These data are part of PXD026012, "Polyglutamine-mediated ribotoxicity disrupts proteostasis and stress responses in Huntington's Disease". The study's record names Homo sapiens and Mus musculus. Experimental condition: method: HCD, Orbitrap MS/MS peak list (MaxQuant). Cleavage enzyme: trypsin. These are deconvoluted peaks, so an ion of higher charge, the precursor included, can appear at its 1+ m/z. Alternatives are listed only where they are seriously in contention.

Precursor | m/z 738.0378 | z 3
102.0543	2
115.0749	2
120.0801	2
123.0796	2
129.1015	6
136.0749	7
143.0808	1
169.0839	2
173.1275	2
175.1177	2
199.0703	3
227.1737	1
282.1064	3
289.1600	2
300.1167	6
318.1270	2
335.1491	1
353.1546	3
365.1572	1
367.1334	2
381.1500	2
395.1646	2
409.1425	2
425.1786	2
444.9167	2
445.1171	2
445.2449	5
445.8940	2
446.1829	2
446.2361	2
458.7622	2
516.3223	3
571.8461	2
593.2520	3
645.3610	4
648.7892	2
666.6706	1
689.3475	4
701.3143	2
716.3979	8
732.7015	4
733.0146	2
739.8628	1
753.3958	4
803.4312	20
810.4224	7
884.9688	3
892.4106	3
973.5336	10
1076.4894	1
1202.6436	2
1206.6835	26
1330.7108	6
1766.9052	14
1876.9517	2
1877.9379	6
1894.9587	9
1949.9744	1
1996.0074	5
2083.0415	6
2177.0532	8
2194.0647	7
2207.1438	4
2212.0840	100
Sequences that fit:
1. [+42.0106]-SSTQFNKGPSYGLSAEVKNR - confident
Molecular formula: C95H150N28O33
Precursor mass error: -0.2 ppm
Backbone bonds with an ion: 17 of 19
Measured neutral mass: 2211.092 Da
Peak labels: 102.0543 = a1; 120.0801 = F immonium; 136.0749 = Y immonium; 175.1177 = y1; 199.0703 = b2-18; 289.1600 = y2; 300.1167 = b3-18; 318.1270 = b3; 446.1829 = b4; 458.7622 = y8^2; 516.3223 = y4; 593.2520 = b5; 645.3610 = y5; 648.7892 = b12^2; 689.3475 = y13^2; 716.3979 = y6; 753.3958 = y14^2; 803.4312 = y7; 810.4224 = y15^2; 892.4106 = b8; 973.5336 = y9; 1076.4894 = b10; 1766.9052 = y16; 1876.9517 = y17-18; 1877.9379 = y17-17; 1894.9587 = y17; 1996.0074 = y18; 2083.0415 = y19; 2212.0840 = prec